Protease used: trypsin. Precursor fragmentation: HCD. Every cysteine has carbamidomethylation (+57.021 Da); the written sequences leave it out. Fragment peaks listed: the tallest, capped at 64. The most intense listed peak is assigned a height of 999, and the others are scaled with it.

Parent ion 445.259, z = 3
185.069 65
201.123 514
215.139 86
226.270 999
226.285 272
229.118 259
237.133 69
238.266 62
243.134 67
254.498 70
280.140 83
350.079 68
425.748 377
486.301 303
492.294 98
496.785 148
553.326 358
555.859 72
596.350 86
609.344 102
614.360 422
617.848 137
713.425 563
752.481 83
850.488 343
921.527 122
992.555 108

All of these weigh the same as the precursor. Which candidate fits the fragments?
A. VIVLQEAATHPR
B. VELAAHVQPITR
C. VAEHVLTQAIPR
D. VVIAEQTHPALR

Answer: B (VELAAHVQPITR).

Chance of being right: 99%
Identified fragments: y4 = 486.301, y5 = 614.360, y6 = 713.425, y7 = 850.488, y7 2+ = 425.748, y8 = 921.527, y9 = 992.555, y9 2+ = 496.785, y10 2+ = 553.326, y11 2+ = 617.848, b2 = 229.118, y5-H2O = 596.350, a2 = 201.123, IT internal = 215.139, HV internal = 237.133, EL internal = 243.134, AAH internal = 280.140